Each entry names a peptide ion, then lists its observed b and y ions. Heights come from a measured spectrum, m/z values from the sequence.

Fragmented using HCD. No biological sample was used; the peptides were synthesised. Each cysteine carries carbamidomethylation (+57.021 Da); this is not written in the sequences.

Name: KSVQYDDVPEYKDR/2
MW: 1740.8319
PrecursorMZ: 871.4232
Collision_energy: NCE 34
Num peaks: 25
175.12 360 y(1)
216.13 100 b(2)
290.15 90 y(2)
315.20 120 b(3)
418.24 80 y(3)
443.26 50 b(4)
581.30 270 y(4)
606.32 50 b(5)
650.30 30 y(10)^2
710.35 50 y(5)
714.33 10 y(11)^2
721.35 80 b(6)
763.86 40 y(12)^2
807.40 999 y(6)
836.38 150 b(7)
906.47 709 y(7)
935.45 90 b(8)
1021.49 430 y(8)
1136.52 400 y(9)
1161.54 10 b(10)
1299.59 599 y(10)
1427.64 240 y(11)
1526.71 90 y(12)
1567.73 20 b(13)
1613.74 160 y(13)

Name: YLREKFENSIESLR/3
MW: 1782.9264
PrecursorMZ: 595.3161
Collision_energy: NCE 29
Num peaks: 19
175.12 130 y(1)
277.15 100 b(2)
345.70 80 b(5)^2
375.24 270 y(3)
419.23 160 b(6)^2
483.76 300 b(7)^2
504.28 999 y(4)
540.78 160 b(8)^2
562.30 120 b(4)
584.29 220 b(9)^2
617.36 579 y(5)
640.84 70 b(10)^2
690.39 160 b(5)
704.39 569 y(6)
810.94 90 y(13)^2
818.44 410 y(7)
837.46 70 b(6)
947.48 150 y(8)
966.50 150 b(7)

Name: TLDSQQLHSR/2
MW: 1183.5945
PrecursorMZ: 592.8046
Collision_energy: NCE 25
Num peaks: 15
175.12 70 y(1)
215.14 420 b(2)
262.15 330 y(2)
330.17 130 b(3)
399.21 270 y(3)
428.23 589 y(7)^2
485.74 979 y(8)^2
512.29 320 y(4)
542.28 260 y(9)^2
640.35 470 y(5)
673.32 100 b(6)
768.41 290 y(6)
855.44 320 y(7)
923.46 270 b(8)
970.47 999 y(8)

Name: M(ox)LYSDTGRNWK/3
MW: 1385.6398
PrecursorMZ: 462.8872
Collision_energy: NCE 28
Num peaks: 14
147.11 60 y(1)
261.13 110 b(2)
333.19 20 y(2)
381.21 450 y(6)^2
424.19 50 b(3)
438.72 110 y(7)^2
447.24 20 y(3)
482.24 569 y(8)^2
563.77 999 y(9)^2
620.31 200 y(10)^2
660.36 50 y(5)
761.41 70 y(6)
876.43 60 y(7)
963.46 80 y(8)

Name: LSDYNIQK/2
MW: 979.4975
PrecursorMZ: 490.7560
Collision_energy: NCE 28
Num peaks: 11
147.11 110 y(1)
201.12 190 b(2)
275.17 120 y(2)
316.15 40 b(3)
388.26 60 y(3)
434.21 10 y(7)^2
502.30 90 y(4)
593.26 60 b(5)
665.36 200 y(5)
780.39 619 y(6)
867.42 999 y(7)

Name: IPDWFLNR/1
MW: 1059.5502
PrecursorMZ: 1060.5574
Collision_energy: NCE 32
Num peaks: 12
175.12 120 y(1)
289.16 40 y(2)
326.17 70 b(3)
402.25 40 y(3)
512.25 60 b(4)
549.31 40 y(4)
659.32 110 b(5)
735.39 999 y(5)
772.40 50 b(6)
850.42 110 y(6)
886.45 20 b(7)
947.47 50 y(7)